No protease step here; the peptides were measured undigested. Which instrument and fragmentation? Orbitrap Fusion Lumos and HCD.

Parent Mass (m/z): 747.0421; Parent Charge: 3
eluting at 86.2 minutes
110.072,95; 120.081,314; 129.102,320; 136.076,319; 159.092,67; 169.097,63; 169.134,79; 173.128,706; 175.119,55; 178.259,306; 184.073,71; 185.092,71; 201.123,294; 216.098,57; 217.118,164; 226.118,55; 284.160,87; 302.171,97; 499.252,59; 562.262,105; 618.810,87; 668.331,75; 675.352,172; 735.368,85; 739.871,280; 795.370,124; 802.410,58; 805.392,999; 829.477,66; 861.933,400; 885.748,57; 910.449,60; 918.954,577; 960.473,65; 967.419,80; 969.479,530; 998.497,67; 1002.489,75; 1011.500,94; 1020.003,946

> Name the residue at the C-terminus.
Arginine (R).

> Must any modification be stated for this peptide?
No, there is none to report.

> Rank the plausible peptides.
SLTTNIMEILRGDFSSANNR, 99%

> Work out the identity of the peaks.
120.081 immonium F, 173.128 a2, 175.119 y1, 201.123 b2, 216.098 TN internal, 284.160 b3-H2O, 302.171 b3, 499.252 b5-H2O, 562.262 y10++, 618.810 y11++, 675.352 y12++, 739.871 y13++, 795.370 y7, 805.392 y14++, 861.933 y15++, 910.449 b17-NH3++, 918.954 b17++, 960.473 y17-H2O++, 967.419 y9, 969.479 y17++, 1020.003 y18++

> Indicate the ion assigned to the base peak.
The identity of the m/z 805.392 peak is y14++: the last 14 residues (MEILRGDFSSANNR), charge 2+.

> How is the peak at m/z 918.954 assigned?
Ion b17++ is the peak at m/z 918.954: the first 17 residues (SLTTNIMEILRGDFSSA), charge 2+.

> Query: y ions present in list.
y1, y7, y9, y10, y11, y12, y13, y14, y15, y17 and y18.

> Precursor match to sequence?
By calculation the m/z is 747.0427, which means an error of -0.8 ppm.